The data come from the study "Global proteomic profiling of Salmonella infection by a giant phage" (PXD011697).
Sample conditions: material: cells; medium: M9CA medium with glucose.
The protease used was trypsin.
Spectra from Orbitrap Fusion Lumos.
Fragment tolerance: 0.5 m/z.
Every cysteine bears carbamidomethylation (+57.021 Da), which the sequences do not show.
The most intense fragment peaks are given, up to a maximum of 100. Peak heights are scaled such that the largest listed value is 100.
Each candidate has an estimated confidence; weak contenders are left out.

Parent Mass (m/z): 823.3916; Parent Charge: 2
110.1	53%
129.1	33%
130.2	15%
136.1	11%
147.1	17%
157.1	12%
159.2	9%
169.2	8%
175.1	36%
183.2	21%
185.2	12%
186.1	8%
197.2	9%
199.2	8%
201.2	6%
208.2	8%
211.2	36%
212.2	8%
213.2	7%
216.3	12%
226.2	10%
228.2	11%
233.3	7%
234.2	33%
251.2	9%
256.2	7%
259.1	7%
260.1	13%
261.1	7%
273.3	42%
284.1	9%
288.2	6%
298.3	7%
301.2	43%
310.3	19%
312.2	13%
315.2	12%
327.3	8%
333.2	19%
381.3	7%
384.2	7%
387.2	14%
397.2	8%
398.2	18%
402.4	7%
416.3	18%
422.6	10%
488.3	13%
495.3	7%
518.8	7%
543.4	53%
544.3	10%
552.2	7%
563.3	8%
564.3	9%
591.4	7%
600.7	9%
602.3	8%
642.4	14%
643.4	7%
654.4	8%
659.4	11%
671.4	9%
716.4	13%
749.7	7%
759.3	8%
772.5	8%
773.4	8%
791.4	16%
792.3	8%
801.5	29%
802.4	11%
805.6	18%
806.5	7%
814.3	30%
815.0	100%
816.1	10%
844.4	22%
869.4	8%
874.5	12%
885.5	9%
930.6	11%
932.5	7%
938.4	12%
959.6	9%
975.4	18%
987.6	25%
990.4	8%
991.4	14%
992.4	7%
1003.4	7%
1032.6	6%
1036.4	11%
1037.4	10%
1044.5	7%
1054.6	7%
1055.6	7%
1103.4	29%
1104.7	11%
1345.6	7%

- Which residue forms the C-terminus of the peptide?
  That is lysine (K).

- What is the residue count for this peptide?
  Its length is 14 residues.

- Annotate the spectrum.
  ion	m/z
y1 +K	147.1
y2 +S	234.2
y3 +V	333.2
y5 +PL	543.4
y6 +Q	671.4
y9 +GAM	930.6
y10 +N	1044.5
y12 +DW	1345.6
b2 +HY	301.2
b3 +D	416.3
b4 +W	602.3
b5 +N	716.4
b6 +G	773.4
b7 +A	844.4
b8 +M	975.4
b9 +Q	1103.4
b9(2+)	552.2
y1-18	129.1
y3-18	315.2
y6-17	654.4
b3-18	398.2
a2	273.3
precursor-18(2+)	814.3
Imm-Y	136.1
Imm-W	159.2
y5 M+1	544.3

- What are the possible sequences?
  HYDWNGAMQPLVSK
Reliability: 0.99

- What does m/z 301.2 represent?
  The signal at m/z 301.2 is annotated b2: the first 2 residues (HY), charge 1+.

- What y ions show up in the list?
  y1, y2, y3, y5, y6, y9, y10 and y12.

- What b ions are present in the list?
  b2, b3, b4, b5, b6, b7, b8 and b9.

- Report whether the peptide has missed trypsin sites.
  No site was missed.